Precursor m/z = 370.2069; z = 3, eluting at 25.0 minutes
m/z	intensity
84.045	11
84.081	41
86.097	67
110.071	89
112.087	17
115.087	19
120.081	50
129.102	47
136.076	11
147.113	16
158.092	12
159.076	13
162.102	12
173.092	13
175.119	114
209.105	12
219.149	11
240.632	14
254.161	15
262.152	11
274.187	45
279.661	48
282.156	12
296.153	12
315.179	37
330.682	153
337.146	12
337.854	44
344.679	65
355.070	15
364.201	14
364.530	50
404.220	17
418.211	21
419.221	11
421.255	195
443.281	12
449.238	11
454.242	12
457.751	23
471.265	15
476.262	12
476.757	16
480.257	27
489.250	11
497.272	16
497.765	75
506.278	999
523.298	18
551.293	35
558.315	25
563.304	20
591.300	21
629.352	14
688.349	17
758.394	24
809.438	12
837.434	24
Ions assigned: y1 = 175.12, y2 = 274.19, y3 = 421.26, y4 = 558.32, y4^2 = 279.66, y5 = 629.35, y5^2 = 315.18, y6 = 758.39, y7^2 = 457.75, y8^2 = 506.28, y8^3 = 337.85, b4 = 480.26, b4^2 = 240.63, b5 = 551.29, b6 = 688.35, b6^2 = 344.68, b7^2 = 418.21, y1-NH3 = 158.09, y7-NH3^2 = 449.24, y8-H2O^2 = 497.27, y8-NH3^2 = 497.77, a5 = 523.30, p-H2O^3 = 364.20, p-NH3^3 = 364.53, int AH = 209.11, int PR = 254.16, int PREA = 454.24, int PREAH = 591.30, imm(E-H2O) = 84.05, imm(H) = 110.07, imm(R-NH3) = 112.09, imm(F) = 120.08
Interpretation: PPREAHFVR
Estimated confidence: 0.99
Calculated mass: 1107.5938 Da
Precursor error: +4.6 ppm
Matched intensity: 78%
Bonds covered: 8 of 8
Species: Homo sapiens
Specificity: one end was not made by the enzyme
Residues the ladder does not order: none

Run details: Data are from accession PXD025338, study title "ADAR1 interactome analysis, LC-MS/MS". The analysed material came from Homo sapiens. Transduced HEK-293T cells lysed in 1% NP-40; anti-FLAG or anti-MYC immunoprecipitation, urea wash and 8 M urea elution; LC-MS/MS on Q Exactive, searched as human isoforms database. Experimental condition: strain: HEK-293T; material: cells. The peptides come from proteins digested with trypsin. Fragmentation: HCD; instrument: Q Exactive.